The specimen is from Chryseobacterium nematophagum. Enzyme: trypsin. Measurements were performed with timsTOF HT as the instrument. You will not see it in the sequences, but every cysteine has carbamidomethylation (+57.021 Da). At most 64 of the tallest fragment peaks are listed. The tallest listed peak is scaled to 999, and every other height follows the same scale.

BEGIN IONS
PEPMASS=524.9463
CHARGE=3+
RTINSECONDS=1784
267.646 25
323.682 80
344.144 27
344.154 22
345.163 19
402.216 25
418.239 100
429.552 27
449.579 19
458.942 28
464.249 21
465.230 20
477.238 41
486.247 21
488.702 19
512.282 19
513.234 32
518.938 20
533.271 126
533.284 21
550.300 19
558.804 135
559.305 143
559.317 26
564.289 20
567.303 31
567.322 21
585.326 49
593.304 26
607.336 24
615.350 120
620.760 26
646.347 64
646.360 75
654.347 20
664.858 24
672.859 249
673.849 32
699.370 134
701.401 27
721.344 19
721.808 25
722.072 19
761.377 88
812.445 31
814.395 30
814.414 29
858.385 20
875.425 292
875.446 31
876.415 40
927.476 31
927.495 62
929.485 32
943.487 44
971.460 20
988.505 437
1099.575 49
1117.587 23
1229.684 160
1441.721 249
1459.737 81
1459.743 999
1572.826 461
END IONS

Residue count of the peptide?
Number of residues: 13.

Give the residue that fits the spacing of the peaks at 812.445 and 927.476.
The gap amounts to 115.031; the matching residue is aspartate (D) at residue mass 115.027.

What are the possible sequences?
- IDDLKLNDIDKDR (very strong)

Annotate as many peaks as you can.
418.239: y3
533.271: y4
646.347: y5
323.682: y5++
761.377: y6
875.425: y7
988.505: y8
558.804: y9++
1229.684: y10
615.350: y10++
672.859: y11++
1459.737: y12
344.144: b3
585.326: b5
812.445: b7
927.476: b8
464.249: b8++
858.385: y7-NH3
486.247: y8-NH3++
1099.575: y9-NH3
550.300: y9-NH3++
1441.721: y12-H2O
567.322: b5-H2O
518.938: parent-H2O+++
1572.826: parent
559.305: y9++ iso1

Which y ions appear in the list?
y3, y4, y5, y6, y7, y8, y9, y10, y11 and y12.

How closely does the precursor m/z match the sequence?
That is an error of +1.0 ppm, since the calculated m/z is 524.9458.